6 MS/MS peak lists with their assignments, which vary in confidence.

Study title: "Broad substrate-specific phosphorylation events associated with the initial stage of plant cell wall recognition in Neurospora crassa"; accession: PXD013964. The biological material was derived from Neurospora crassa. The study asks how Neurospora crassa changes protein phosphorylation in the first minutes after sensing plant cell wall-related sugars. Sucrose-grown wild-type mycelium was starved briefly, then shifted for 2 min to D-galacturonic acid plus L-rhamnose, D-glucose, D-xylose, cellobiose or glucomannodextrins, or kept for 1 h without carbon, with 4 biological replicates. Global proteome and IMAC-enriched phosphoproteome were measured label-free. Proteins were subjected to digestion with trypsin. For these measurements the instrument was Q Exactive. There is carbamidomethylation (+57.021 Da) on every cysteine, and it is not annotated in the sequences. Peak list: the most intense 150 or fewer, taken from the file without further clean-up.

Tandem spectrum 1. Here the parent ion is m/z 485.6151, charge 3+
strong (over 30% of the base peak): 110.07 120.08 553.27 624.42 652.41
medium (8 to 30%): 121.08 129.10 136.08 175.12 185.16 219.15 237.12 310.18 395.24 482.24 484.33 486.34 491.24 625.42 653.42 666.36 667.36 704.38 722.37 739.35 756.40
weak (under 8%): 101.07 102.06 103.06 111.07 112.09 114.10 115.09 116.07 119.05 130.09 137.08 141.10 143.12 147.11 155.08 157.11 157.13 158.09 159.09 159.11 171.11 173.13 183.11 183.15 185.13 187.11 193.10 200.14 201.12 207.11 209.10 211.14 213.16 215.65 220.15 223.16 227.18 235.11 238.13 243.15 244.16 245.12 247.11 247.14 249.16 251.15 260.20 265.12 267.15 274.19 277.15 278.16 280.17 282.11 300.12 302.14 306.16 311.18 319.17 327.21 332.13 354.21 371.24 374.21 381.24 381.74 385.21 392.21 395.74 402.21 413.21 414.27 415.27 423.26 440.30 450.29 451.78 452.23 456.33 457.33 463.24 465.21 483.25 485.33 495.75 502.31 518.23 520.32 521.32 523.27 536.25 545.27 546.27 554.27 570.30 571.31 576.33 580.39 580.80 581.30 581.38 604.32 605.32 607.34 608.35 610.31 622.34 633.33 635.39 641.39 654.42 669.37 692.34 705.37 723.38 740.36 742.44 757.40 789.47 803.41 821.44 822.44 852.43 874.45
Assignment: RLTIPAHLAYGSR - 99%
Chemical formula: C65H107N21O17; Protein: FK506-binding protein 4 (fkr-4, Q7SCN0); Protein positions: 434-446; Species: Neurospora crassa; Order not fixed by the main ion series: R1-T3, I4-P5, G11-S12
Annotation: 110.07 (imm(H)); 111.07 (imm(H) isotope); 112.09 (imm(R-NH3)); 136.08 (imm(Y)); 137.08 (imm(Y) isotope); 157.11 (y(1)-H2O); 158.09 (y(1)-NH3); 175.12 (y(1)); 245.12 (y(2)-NH3); 302.14 (y(3)-NH3); 306.16 (internal PAH); 319.17 (y(3)); 354.21 (b(3)-NH3); 371.24 (b(3)); 395.24 (b(7) 2+); 395.74 (b(7) 2+ isotope); 402.21 (y(7) 2+); 451.78 (b(8) 2+); 465.21 (y(4)-NH3); 482.24 (y(4)); 483.25 (y(4) isotope); 536.25 (y(5)-NH3); 553.27 (y(5)); 554.27 (y(5) isotope); 581.38 (b(5)); 624.42 (a(6)); 625.42 (a(6) isotope); 635.39 (b(6)-NH3); 652.41 (b(6)); 653.42 (b(6) isotope); 654.42 (b(6) 2nd isotope); 666.36 (y(6)); 667.36 (y(6) isotope); 789.47 (b(7)); 803.41 (y(7)); 874.45 (y(8))

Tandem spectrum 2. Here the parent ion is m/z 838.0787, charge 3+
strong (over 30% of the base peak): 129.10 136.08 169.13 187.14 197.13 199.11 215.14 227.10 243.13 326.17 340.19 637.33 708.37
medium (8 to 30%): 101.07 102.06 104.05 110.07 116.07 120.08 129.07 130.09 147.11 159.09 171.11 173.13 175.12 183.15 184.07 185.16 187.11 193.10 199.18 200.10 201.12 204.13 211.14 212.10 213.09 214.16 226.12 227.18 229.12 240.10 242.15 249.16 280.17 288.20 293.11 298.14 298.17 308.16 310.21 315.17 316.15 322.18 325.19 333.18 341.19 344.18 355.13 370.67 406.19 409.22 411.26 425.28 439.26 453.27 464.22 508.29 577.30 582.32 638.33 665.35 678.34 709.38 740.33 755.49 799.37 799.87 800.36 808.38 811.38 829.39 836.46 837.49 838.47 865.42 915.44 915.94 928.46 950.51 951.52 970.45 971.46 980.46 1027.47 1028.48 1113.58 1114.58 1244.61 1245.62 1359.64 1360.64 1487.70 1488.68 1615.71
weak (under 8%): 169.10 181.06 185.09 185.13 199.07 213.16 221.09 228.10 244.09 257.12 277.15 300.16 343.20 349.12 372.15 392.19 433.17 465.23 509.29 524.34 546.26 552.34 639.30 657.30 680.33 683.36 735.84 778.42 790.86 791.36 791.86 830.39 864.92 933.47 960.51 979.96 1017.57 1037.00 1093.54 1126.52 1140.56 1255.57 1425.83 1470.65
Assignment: TPVGACATAVESIDIGYETIMEGK - 90%
Chemical formula: C107H174N26O39S2; Protein: Fatty acid synthase subunit alpha (cel-1, V5IMT9); Protein positions: 1269-1292; Species: Neurospora crassa; Order not fixed by the main ion series: T1-P2, G4-A7, T8-A9, E11-I13, Y17-E18
Annotation: 102.06 (imm(E)); 104.05 (imm(M)); 129.10 (y(1)-H2O); 130.09 (y(1)-NH3); 136.08 (imm(Y)); 147.11 (y(1)); 171.11 (a(2)); 187.11 (y(2)-NH3); 199.11 (b(2)); 204.13 (y(2)); 280.17 (b(3)-H2O); 298.17 (b(3)); 300.16 (internal AVE); 315.17 (y(3)-H2O); 316.15 (y(3)-NH3); 325.19 (internal PVGA); 326.17 (internal ETI-H2O); 333.18 (y(3)); 343.20 (internal ATAV); 344.18 (internal ETI); 464.22 (y(4)); 465.23 (y(4) isotope); 577.30 (y(5)); 639.30 (b(7)-H2O); 657.30 (b(7)); 678.34 (y(6)); 811.38 (b(9)-H2O); 829.39 (b(9)); 830.39 (b(9) isotope); 928.46 (b(10)); 970.45 (y(8)); 971.46 (y(8) isotope); 1027.47 (y(9)); 1028.48 (y(9) isotope); 1126.52 (b(12)-H2O); 1140.56 (y(10)); 1255.57 (y(11))

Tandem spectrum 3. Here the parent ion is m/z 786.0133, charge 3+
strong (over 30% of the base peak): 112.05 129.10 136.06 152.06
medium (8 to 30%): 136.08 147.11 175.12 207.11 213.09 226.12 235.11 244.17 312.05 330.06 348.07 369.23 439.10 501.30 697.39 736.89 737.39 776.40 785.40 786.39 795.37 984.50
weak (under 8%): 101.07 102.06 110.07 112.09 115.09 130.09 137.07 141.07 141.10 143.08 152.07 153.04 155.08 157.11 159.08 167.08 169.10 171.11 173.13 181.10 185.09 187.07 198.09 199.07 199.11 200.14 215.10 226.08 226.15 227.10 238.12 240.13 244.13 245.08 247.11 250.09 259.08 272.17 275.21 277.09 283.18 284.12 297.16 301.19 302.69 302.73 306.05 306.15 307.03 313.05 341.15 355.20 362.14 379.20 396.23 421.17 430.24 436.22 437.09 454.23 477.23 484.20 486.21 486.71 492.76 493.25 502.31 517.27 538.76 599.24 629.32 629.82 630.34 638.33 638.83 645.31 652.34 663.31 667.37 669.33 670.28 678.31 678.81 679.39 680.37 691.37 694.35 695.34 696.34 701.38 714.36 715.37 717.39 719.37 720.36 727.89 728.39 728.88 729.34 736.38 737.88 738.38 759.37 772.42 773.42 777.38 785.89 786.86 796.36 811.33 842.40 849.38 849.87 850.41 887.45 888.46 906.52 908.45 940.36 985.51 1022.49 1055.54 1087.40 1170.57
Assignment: KATS[Phospho]EDVEM[Oxidation]VDAPDAAEPEKK - 85%
Chemical formula: C94H155N24O42PS; Protein: Nucleolar protein 56 (NCU06943, Q7S0H3); Protein positions: 492-512; Species: Neurospora crassa; Order not fixed by the main ion series: K1-A2, S4-V7, A16-E17, P18-E19
Annotation: 102.06 (imm(E)); 129.10 (y(1)-H2O); 130.09 (y(1)-NH3); 147.11 (y(1)); 200.14 (b(2)); 226.08 (b(4)-NH3 2+); 275.21 (y(2)); 283.18 (b(3)-H2O); 301.19 (b(3)); 492.76 (y(9) 2+); 493.25 (y(9) 2+ isotope); 501.30 (y(4)); 502.31 (y(4) isotope); 701.38 (y(6)); 772.42 (y(7)); 811.33 (b(7)); 842.40 (b(8)-H3PO4); 887.45 (y(8)); 888.46 (y(8) isotope); 940.36 (b(8)); 984.50 (y(9)); 985.51 (y(9) isotope); 1055.54 (y(10)); 1087.40 (b(9)); 1170.57 (y(11))

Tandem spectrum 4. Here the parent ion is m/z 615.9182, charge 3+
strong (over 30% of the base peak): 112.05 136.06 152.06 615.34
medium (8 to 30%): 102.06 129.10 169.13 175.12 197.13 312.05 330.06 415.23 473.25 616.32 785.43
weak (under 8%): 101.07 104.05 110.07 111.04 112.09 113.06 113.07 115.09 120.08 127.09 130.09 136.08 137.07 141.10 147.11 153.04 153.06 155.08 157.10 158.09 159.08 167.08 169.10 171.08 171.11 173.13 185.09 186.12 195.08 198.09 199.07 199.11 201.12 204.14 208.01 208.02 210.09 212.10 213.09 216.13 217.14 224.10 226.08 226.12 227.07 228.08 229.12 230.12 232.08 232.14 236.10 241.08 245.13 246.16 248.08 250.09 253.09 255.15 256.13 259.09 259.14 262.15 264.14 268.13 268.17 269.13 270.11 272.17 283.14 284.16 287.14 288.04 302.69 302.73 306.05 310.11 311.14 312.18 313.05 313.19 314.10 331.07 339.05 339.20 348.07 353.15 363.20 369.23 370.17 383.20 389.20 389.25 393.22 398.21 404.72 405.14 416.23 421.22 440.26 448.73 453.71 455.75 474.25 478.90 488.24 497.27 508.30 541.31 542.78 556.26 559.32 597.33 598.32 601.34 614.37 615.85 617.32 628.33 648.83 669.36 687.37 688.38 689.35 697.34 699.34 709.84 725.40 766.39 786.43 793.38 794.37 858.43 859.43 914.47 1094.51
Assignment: GSAS[Phospho]S[Phospho]PDGLEPSKPNSR - 45%; or GS[Phospho]ASS[Phospho]PDGLEPSKPNSR - 35%; or GS[Phospho]AS[Phospho]SPDGLEPSKPNSR - 10%
The peaks do not settle the modification site.
Protein: HLH transcription factor (sah-2, Q7S6H4); Protein positions: 263-279; Species: Neurospora crassa
Annotation, taking the likeliest candidate: 102.06 (imm(E)); 112.09 (imm(R-NH3)); 158.09 (y(1)-NH3); 175.12 (y(1)); 198.09 (b(3)-H2O); 262.15 (y(2)); 393.22 (y(7) 2+); 448.73 (y(8)-H2O 2+); 473.25 (y(4)); 474.25 (y(4) isotope); 542.78 (y(10) 2+); 601.34 (y(5)); 648.83 (y(12) 2+); 688.38 (y(6)); 785.43 (y(7)); 786.43 (y(7) isotope); 914.47 (y(8))

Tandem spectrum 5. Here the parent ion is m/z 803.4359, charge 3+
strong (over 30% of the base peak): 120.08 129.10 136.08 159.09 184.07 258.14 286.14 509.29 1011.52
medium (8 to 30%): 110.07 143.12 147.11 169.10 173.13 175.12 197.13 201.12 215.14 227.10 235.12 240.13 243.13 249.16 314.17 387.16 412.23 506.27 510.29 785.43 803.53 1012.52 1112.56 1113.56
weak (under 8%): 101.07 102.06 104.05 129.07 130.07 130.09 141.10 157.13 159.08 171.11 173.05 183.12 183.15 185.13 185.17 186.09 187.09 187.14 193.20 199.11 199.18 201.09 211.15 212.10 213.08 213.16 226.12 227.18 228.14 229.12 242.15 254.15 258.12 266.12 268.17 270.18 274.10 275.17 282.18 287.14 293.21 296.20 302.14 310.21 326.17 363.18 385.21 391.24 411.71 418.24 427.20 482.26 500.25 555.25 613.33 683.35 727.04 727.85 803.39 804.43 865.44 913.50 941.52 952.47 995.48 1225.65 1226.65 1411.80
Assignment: DGLVWAELLSVLTPEYLPHQK - 99%
Chemical formula: C113H174N26O32; Protein: rRNA adenine N(6)-methyltransferase (NCU17240, V5IKM3); Protein positions: 317-337; Species: Neurospora crassa; Order not fixed by the main ion series: D1-G2, W5-V11, L12-T13, P14-E15, Y16-L17
Annotation: 101.07 (imm(Q)); 102.06 (imm(E)); 110.07 (imm(H)); 129.10 (y(1)-H2O); 130.09 (y(1)-NH3); 136.08 (imm(Y)); 143.12 (internal GL-CO); 147.11 (y(1)); 159.09 (imm(W)); 171.11 (internal GL); 173.05 (b(2)); 173.13 (internal LS-CO); 183.15 (internal LP-CO); 185.17 (internal LV-CO); 187.14 (internal LT-CO); 197.13 (internal LT-H2O); 199.11 (internal TP); 199.18 (internal LL-CO); 201.09 (internal AE); 201.12 (internal LS); 211.15 (internal LP); 213.16 (internal LV); 215.14 (internal LT); 227.10 (internal PE); 227.18 (internal LL); 235.12 (internal PH); 243.13 (internal EL); 258.12 (internal WA); 258.14 (a(3)); 266.12 (internal HQ); 270.18 (internal GLV); 275.17 (y(2)); 286.14 (b(3)); 287.14 (b(3) isotope); 314.17 (internal AEL); 363.18 (internal PHQ); 385.21 (b(4)); 387.16 (internal WAE); 412.23 (y(3)); 506.27 (y(8) 2+); 509.29 (y(4)); 510.29 (y(4) isotope); 613.33 (y(10) 2+); 785.43 (y(6)); 1011.52 (y(8)); 1012.52 (y(8) isotope); 1225.65 (y(10)); 1226.65 (y(10) isotope)

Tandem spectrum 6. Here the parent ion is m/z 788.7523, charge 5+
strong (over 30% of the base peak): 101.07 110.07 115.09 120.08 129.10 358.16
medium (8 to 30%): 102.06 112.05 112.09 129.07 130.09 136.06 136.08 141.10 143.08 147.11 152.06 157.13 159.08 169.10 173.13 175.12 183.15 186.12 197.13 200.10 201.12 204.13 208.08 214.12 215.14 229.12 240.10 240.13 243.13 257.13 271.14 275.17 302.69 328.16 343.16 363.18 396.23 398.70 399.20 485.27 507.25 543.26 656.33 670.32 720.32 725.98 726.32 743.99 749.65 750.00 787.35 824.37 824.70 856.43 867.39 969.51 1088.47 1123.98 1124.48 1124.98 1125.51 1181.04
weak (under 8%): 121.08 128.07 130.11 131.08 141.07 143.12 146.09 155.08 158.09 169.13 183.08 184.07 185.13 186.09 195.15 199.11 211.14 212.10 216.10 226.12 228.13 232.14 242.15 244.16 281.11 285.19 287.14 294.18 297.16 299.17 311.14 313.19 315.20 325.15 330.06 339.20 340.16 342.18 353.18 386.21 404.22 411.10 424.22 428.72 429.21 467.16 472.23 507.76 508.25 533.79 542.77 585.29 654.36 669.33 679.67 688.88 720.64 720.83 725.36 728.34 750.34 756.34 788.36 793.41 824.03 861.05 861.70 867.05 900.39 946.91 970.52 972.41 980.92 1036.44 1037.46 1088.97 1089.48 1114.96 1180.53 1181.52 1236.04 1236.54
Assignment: IEDLNASAQAAAAQQLASQS[Phospho]AEHDHAGHTHEHEEAGK - 60%; or IEDLNASAQAAAAQQLASQSAEHDHAGHT[Phospho]HEHEEAGK - 20%; or IEDLNASAQAAAAQQLAS[Phospho]QSAEHDHAGHTHEHEEAGK - 10%
The peaks do not settle the modification site.
Protein: Nascent polypeptide-associated complex subunit alpha (npc-1, Q7SI17); Protein positions: 107-143; Species: Neurospora crassa
Annotation, taking the likeliest candidate: 101.07 (imm(Q)); 102.06 (imm(E)); 110.07 (imm(H)); 129.10 (y(1)-H2O); 130.09 (y(1)-NH3); 130.11 (y(1)-H2O isotope); 147.11 (y(1)); 186.12 (y(2)-H2O); 204.13 (y(2)); 214.12 (internal AAA); 215.14 (a(2)); 243.13 (b(2)); 271.14 (internal AQA); 275.17 (y(3)); 287.14 (internal SAQ); 299.17 (internal LNA); 313.19 (internal QLA); 328.16 (internal AQQ); 342.18 (internal AQAA); 343.16 (internal DLN); 358.16 (b(3)); 386.21 (y(4)-H2O); 399.20 (internal AAQQ); 404.22 (y(4)); 585.29 (b(5)); 656.33 (b(6)); 670.32 (y(6)); 720.32 (y(13) 2+); 720.83 (y(13) 2+ isotope); 725.36 (b(7)-H2O); 726.32 (b(7)-NH3); 980.92 (y(18)-H3PO4 2+); 1037.46 (y(9)); 1088.47 (y(20)-H3PO4 2+); 1088.97 (y(20)-H3PO4 2+ isotope); 1123.98 (y(21)-H3PO4 2+); 1124.48 (y(21)-H3PO4 2+ isotope); 1124.98 (y(21)-H3PO4 2+ 2nd isotope); 1180.53 (y(22)-H3PO4 2+); 1181.04 (y(22)-H3PO4 2+ isotope)